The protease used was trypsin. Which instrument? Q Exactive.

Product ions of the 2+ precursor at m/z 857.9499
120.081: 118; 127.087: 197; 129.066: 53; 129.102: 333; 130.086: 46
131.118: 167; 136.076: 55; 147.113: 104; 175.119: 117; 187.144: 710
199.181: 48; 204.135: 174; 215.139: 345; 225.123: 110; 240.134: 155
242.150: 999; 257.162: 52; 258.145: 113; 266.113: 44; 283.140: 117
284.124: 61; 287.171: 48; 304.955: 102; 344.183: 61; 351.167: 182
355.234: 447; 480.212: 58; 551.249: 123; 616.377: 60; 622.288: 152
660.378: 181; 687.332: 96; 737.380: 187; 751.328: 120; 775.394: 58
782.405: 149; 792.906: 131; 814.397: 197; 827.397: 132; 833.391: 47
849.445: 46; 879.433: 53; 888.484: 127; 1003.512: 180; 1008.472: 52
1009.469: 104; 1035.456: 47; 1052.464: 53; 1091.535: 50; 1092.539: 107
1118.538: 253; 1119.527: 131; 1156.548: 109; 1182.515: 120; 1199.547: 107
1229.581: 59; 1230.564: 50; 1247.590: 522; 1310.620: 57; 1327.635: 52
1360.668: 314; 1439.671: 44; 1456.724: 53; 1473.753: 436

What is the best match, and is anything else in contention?
IQLLEDDLDRTQQK
Match confidence: confident, 99%

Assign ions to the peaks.
129.102 = y1-H2O | 130.086 = y1-NH3 | 147.113 = y1 | 225.123 = b2-NH3 | 242.150 = b2 | 257.162 = y2-H2O | 258.145 = y2-NH3 | 355.234 = b3 | 660.378 = y5 | 737.380 = y12++ | 849.445 = prec-NH3++ | 888.484 = y7 | 1003.512 = y8 | 1118.538 = y9 | 1229.581 = y10-H2O | 1230.564 = y10-NH3 | 1247.590 = y10 | 1360.668 = y11 | 1456.724 = y12-NH3 | 1473.753 = y12

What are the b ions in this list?
b2 and b3.

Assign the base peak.
Ion b2 is the peak at m/z 242.150: the first 2 residues (IQ), charge 1+.

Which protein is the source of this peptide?
Tropomyosin (DPMN_114642, A0A9D4QRY0), residues 92 to 105.

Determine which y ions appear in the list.
y1, y5, y7, y8, y9, y10, y11 and y12.